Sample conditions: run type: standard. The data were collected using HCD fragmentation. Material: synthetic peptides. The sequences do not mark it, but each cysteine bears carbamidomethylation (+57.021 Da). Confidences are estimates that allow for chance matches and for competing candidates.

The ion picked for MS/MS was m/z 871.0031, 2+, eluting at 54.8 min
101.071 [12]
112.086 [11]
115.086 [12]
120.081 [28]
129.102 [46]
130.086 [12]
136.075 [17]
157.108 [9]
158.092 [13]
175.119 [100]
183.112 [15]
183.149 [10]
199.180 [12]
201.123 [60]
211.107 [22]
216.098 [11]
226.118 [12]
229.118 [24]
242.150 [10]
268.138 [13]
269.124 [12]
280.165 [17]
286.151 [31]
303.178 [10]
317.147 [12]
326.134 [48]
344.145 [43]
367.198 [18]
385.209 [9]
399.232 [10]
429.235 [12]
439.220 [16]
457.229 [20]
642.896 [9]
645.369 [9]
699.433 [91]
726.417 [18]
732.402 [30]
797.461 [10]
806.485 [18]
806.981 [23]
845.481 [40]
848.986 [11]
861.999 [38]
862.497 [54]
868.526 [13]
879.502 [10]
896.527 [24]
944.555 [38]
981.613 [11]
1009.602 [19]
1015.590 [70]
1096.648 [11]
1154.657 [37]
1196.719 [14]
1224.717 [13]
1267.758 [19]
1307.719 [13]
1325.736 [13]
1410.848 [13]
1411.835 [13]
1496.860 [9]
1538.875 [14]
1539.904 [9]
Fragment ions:
| m/z | ion |
|---|---|
| 175.119 | y_1 +R |
| 303.178 | y_2 +Q |
| 645.369 | y_5 +QTL |
| 732.402 | y_6 +S |
| 845.481 | y_7 +I |
| 944.555 | y_8 +V |
| 1015.590 | y_9 +A |
| 642.896 | y_11^2+ +LR |
| 699.433 | y_12^2+ +L |
| 806.485 | y_14^2+ +VD |
| 229.118 | b_2 +EV |
| 344.145 | b_3 +D |
| 457.229 | b_4 +L |
| 726.417 | b_6 +LR |
| 797.461 | b_7 +A |
| 399.232 | b_7^2+ |
| 896.527 | b_8 +V |
| 1009.602 | b_9 +I |
| 1096.648 | b_10 +S |
| 1224.717 | b_11 +Q |
| 1325.736 | b_12 +T |
| 157.108 | y_1-H2O |
| 158.092 | y_1-NH3 |
| 286.151 | y_2-NH3 |
| 1154.657 | y_10-NH3 |
| 1267.758 | y_11-NH3 |
| 211.107 | b_2-H2O |
| 326.134 | b_3-H2O |
| 439.220 | b_4-H2O |
| 879.502 | b_8-NH3 |
| 1307.719 | b_12-H2O |
| 201.123 | a_2 |
| 429.235 | a_4 |
| 868.526 | a_8 |
| 981.613 | a_9 |
| 861.999 | precursor-H2O^2+ |
| 862.497 | precursor-NH3^2+ |
| 216.098 | int(SQ) |
| 242.150 | int(LQ) |
| 317.147 | int(SQT) |
| 101.071 | Imm-Q |
| 112.086 | Imm-R-NH3 |
| 806.981 | y_14^2+ isotope |
Leading candidate: EVDLLRAVISQTLQR
Estimated confidence: 99%
Not ruled out: none in contention
Modifications: none
Elemental formula: C75H133N23O24
Calculated monoisotopic mass: 1739.9894 Da
Precursor error: +1.3 ppm
Share of listed intensity explained: 78%
Cleavages seen: 13 of 14
Residues the ladder does not order: L5-R6